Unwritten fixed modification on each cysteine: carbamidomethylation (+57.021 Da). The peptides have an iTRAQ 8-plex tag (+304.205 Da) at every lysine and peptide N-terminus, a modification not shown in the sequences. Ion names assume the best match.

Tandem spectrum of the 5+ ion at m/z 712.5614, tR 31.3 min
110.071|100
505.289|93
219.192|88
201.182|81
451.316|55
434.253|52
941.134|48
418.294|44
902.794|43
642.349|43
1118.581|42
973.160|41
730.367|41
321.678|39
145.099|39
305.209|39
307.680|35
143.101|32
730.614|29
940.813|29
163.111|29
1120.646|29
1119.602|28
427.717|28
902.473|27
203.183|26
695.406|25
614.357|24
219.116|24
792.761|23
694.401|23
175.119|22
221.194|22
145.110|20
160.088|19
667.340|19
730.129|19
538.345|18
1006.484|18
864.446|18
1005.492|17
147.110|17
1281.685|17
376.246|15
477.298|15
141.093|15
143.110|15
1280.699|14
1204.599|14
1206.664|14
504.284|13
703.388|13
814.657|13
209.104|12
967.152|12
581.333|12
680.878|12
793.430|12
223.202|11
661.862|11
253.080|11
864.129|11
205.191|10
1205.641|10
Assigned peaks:
451.32  y_1+
538.35  y_2+
792.76  y_18+++
864.13  y_20+++
902.47  y_21+++
940.81  y_22+++
973.16  y_23+++
434.25  b_1+
505.29  b_2+
642.35  b_3+
321.68  b_3++
427.72  b_5++
477.30  a_2+
614.36  a_3+
110.07  immonium H
Possible peptides:
#1 EAHPN(deam)DVDQTRPEIPRPSPESESFSK: medium
Precursor neutral mass: 3557.771 Da

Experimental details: Organism of origin: Penaeus vannamei. Experimental condition: material: hepatopancreas; treatment: white spot syndrome virus infection; time: 12 h post infection. The enzyme used for digestion was trypsin. Instrument | Q Exactive HF.